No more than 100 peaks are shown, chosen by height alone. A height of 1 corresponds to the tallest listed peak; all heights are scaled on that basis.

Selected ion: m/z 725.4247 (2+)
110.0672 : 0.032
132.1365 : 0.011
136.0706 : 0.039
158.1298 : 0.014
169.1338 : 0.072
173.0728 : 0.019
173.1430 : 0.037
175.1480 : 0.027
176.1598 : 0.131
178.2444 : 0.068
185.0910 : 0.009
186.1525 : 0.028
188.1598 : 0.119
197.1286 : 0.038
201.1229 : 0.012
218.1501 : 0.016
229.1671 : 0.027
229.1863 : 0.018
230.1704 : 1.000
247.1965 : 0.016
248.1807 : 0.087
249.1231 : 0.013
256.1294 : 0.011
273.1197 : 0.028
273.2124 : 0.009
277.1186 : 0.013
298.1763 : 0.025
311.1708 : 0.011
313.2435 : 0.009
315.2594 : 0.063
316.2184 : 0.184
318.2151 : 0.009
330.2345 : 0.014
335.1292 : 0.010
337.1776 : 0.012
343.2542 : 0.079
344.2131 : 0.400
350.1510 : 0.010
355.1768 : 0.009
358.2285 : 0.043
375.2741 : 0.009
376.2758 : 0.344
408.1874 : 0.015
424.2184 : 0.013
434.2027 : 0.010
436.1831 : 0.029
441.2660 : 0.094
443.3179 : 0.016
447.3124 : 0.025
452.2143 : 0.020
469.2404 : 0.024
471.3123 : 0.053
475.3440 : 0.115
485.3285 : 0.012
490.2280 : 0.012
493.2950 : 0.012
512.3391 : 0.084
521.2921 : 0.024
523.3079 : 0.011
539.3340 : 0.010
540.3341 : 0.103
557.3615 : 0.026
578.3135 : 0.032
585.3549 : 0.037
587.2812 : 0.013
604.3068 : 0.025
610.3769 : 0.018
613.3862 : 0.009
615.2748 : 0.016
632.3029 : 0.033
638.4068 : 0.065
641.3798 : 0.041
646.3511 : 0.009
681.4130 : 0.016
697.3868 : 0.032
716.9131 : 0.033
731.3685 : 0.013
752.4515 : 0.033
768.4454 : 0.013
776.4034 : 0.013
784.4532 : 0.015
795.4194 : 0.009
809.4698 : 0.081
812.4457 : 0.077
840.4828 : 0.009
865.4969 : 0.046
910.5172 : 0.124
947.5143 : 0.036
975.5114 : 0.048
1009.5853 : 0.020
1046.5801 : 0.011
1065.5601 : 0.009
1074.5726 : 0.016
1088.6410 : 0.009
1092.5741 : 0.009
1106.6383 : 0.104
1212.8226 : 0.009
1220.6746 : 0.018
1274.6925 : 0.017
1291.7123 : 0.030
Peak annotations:
  169.1338 int(PV-CO)
  197.1286 int(PV)
  201.1229 int(VT)
  230.1704 cleaved tag
  273.1197 int(TGN)
  298.1763 int(PVT)
  316.2184 a1
  344.2131 b1
  376.2758 y1
  434.2027 int(GNYV)
  436.1831 int(TGNY)
  441.2660 b2
  469.2404 int(PVTGN)
  475.3440 y2
  512.3391 a3
  523.3079 b3-NH3
  540.3341 b3
  613.3862 a4
  632.3029 int(PVTGNY)
  638.4068 y3
  641.3798 b4
  716.9131 prec-NH3^2
  752.4515 y4
  784.4532 a6
  795.4194 b6-NH3
  809.4698 y5
  812.4457 b6
  910.5172 y6
  947.5143 a7
  975.5114 b7
  1009.5853 y7
  1046.5801 a8
  1074.5726 b8
  1106.6383 y8
Rank 1: [+229.1629]-NPVTGNYVK[+229.1629]
Est. probability: 99%
Mods: a TMT 6/10/11-plex tag on the N-terminus and a TMT 6/10/11-plex tag on K9 | Monoisotopic mass: 1448.8393 Da | Mass error: -3.1 ppm | Cleavages seen: 8 of 8 | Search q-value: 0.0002 | Protein: 5'-AMP-activated protein kinase catalytic subunit alpha-2 (PRKAA2, P54646) | Position in protein: 444-452 | Protein's organism: Homo sapiens | Observed mass: 1448.835 Da

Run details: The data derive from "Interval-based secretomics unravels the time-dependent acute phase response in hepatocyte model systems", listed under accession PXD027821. Sample origin: Homo sapiens. Recorded for this sample: material: secretome (cell culture supernatant). Proteins were proteolysed with trypsin. The instrument used was Q Exactive.